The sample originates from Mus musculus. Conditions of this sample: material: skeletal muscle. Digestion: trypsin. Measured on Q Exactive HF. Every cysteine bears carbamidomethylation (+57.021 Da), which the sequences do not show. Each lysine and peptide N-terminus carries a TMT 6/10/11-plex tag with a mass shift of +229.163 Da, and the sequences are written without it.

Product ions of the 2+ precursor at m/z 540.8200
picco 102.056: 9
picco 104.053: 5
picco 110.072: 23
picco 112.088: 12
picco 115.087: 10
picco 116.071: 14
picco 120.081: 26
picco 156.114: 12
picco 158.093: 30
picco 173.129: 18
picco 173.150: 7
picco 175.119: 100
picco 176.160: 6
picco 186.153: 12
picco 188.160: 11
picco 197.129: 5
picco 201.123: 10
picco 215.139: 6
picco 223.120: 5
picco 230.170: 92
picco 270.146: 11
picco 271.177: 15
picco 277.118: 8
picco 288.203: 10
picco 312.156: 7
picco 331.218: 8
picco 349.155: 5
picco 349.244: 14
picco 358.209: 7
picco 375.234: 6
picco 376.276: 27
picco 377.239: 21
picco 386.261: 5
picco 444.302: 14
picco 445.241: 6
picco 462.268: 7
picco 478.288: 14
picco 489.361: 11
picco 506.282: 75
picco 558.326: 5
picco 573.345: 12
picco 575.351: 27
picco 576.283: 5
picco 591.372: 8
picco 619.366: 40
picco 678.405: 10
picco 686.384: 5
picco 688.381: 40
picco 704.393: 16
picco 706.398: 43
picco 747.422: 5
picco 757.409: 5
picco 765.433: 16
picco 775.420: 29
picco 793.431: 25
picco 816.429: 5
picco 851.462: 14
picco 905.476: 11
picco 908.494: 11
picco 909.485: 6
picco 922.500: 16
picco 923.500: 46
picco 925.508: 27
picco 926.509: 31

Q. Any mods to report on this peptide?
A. No.

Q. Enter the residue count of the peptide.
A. Length: 7 residues.

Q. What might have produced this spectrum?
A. FELSSLR
Confidence in the match: firm
Alternatives: nothing close

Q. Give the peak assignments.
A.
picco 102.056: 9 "E immonium"
picco 104.053: 5 "unassigned"
picco 110.072: 23 "unassigned"
picco 112.088: 12 "R-NH3 immonium"
picco 115.087: 10 "unassigned"
picco 116.071: 14 "unassigned"
picco 120.081: 26 "F immonium"
picco 156.114: 12 "unassigned"
picco 158.093: 30 "y1-NH3"
picco 173.129: 18 "internal-LS-CO"
picco 173.150: 7 "unassigned"
picco 175.119: 100 "y1"
picco 176.160: 6 "unassigned"
picco 186.153: 12 "unassigned"
picco 188.160: 11 "unassigned"
picco 197.129: 5 "unassigned"
picco 201.123: 10 "internal-LS"
picco 215.139: 6 "unassigned"
picco 223.120: 5 "unassigned"
picco 230.170: 92 "intact tag"
picco 270.146: 11 "unassigned"
picco 271.177: 15 "y2-NH3"
picco 277.118: 8 "unassigned"
picco 288.203: 10 "y2"
picco 312.156: 7 "unassigned"
picco 331.218: 8 "unassigned"
picco 349.155: 5 "unassigned"
picco 349.244: 14 "a1"
picco 358.209: 7 "y3-NH3"
picco 375.234: 6 "y3"
picco 376.276: 27 "unassigned"
picco 377.239: 21 "b1"
picco 386.261: 5 "unassigned"
picco 444.302: 14 "unassigned"
picco 445.241: 6 "y4-NH3"
picco 462.268: 7 "y4"
picco 478.288: 14 "a2"
picco 489.361: 11 "unassigned"
picco 506.282: 75 "b2"
picco 558.326: 5 "y5-NH3"
picco 573.345: 12 "unassigned"
picco 575.351: 27 "y5"
picco 576.283: 5 "unassigned"
picco 591.372: 8 "a3"
picco 619.366: 40 "b3"
picco 678.405: 10 "a4"
picco 686.384: 5 "y6-H2O"
picco 688.381: 40 "b4-H2O"
picco 704.393: 16 "y6"
picco 706.398: 43 "b4"
picco 747.422: 5 "unassigned"
picco 757.409: 5 "unassigned"
picco 765.433: 16 "a5"
picco 775.420: 29 "b5-H2O"
picco 793.431: 25 "b5"
picco 816.429: 5 "unassigned"
picco 851.462: 14 "unassigned"
picco 905.476: 11 "unassigned"
picco 908.494: 11 "unassigned"
picco 909.485: 6 "unassigned"
picco 922.500: 16 "unassigned"
picco 923.500: 46 "unassigned"
picco 925.508: 27 "unassigned"
picco 926.509: 31 "unassigned"

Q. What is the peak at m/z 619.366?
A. You are looking at b3 at m/z 619.366, which corresponds to the first 3 residues (FEL), charge 1+.

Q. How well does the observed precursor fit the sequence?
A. The error is +7.1 ppm relative to the theoretical m/z of 540.8162.

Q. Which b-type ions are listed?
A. b1, b2, b3, b4 and b5.

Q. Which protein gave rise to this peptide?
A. Titin (Ttn, A2ASS6), residues 33924 to 33930.